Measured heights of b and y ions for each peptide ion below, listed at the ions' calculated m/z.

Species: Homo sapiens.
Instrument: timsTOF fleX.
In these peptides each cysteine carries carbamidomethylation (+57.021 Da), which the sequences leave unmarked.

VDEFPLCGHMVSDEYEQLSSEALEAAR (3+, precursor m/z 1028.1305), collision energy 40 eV
{846.432, 129} "y8"
{899.411, 471} "y16^2+"
{918.403, 129} "b8"
{933.464, 118} "y9"
{954.893, 729} "b16^2+"
{1018.922, 1000} "b17^2+"
{1046.548, 365} "y10"
{1075.464, 271} "b18^2+"
{1111.505, 824} "y20^2+"
{1118.980, 847} "b19^2+"
{1227.017, 282} "b21^2+"

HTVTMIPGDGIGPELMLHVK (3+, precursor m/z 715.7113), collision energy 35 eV
{570.270, 89} "b5"
{703.343, 393} "b14^2+"
{731.890, 544} "y14^2+"
{788.432, 366} "y15^2+"
{869.491, 125} "y7"
{952.456, 330} "b9"
{954.010, 402} "y18^2+"
{966.544, 723} "y8"
{1000.011, 482} "b19^2+"
{1009.477, 688} "b10"
{1023.566, 1000} "y9"
{1122.561, 571} "b11"
{1136.650, 98} "y10"
{1179.583, 527} "b12"

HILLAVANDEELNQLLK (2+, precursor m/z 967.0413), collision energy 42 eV
{548.355, 849} "b5"
{947.531, 682} "b9"
{986.552, 651} "y8"
{1076.573, 879} "b10"
{1215.622, 1000} "y10"

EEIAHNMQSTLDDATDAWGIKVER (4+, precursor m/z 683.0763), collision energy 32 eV
{825.356, 362} "b7"
{828.862, 1000} "b15^2+"
{887.510, 87} "y7"
{888.942, 331} "y16^2+"
{921.894, 134} "b17^2+"
{953.415, 79} "b8"
{958.547, 590} "y8"
{1073.574, 236} "y9"
{1141.494, 417} "b10"

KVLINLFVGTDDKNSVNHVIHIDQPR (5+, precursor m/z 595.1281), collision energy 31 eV
{664.365, 550} "y11^2+"
{828.534, 688} "b7"
{878.484, 475} "y7"
{927.603, 137} "b8"
{943.977, 700} "y16^2+"
{977.553, 600} "y8"
{1023.012, 625} "y18^2+"
{1047.571, 1000} "b19^2+"

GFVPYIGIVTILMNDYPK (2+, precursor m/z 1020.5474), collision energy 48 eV
{847.471, 333} "b8"
{880.423, 698} "y7"
{946.540, 603} "b9"
{993.507, 889} "y8"
{1094.555, 1000} "y9"
{1160.671, 508} "b11"

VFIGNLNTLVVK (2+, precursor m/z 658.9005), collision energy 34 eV
{900.551, 220} "y8"
{957.573, 1000} "y9"
{972.551, 162} "b9"
{1070.657, 424} "y10"
{1071.620, 236} "b10"

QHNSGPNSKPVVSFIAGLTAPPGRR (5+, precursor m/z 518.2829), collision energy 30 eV
{467.200, 830} "b4"
{524.252, 434} "b10^2+"
{623.320, 528} "b12^2+"
{740.371, 585} "b14^2+"
{924.537, 283} "y9"
{950.444, 1000} "b9"

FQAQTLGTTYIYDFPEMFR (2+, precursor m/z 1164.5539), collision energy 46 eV
{475.230, 852} "b4"
{679.323, 185} "y5"
{746.383, 741} "b7"
{826.392, 222} "y6"
{941.419, 185} "y7"
{948.479, 926} "b9"
{1104.482, 407} "y8"
{1111.542, 648} "b10"
{1217.566, 1000} "y9"
{1224.626, 926} "b11"

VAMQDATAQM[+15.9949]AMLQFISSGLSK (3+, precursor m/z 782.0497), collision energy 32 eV
{916.419, 808} "b9"
{957.969, 474} "y18^2+"
{966.525, 1000} "y9"
{1021.998, 692} "y19^2+"
{1063.455, 461} "b10"
{1079.609, 718} "y10"
{1134.492, 782} "b11"

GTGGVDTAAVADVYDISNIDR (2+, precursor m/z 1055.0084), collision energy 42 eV
{829.405, 597} "b10"
{900.442, 224} "b11"
{995.479, 1000} "y8"
{1015.469, 716} "b12"
{1114.537, 880} "b13"
{1280.612, 358} "y11"

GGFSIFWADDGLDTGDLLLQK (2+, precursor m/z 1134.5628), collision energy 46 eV
{866.420, 282} "b8"
{981.446, 256} "b9"
{1002.547, 769} "y9"
{1096.473, 513} "b10"
{1287.679, 1000} "y12"

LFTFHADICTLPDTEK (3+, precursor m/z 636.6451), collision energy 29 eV
{700.330, 190} "y12^2+"
{824.388, 248} "y14^2+"
{832.399, 234} "b7"
{897.922, 1000} "y15^2+"
{945.483, 525} "b8"
{963.445, 219} "y8"
{1076.529, 73} "y9"
{1105.514, 387} "b9"
{1191.556, 102} "y10"
{1206.561, 161} "b10"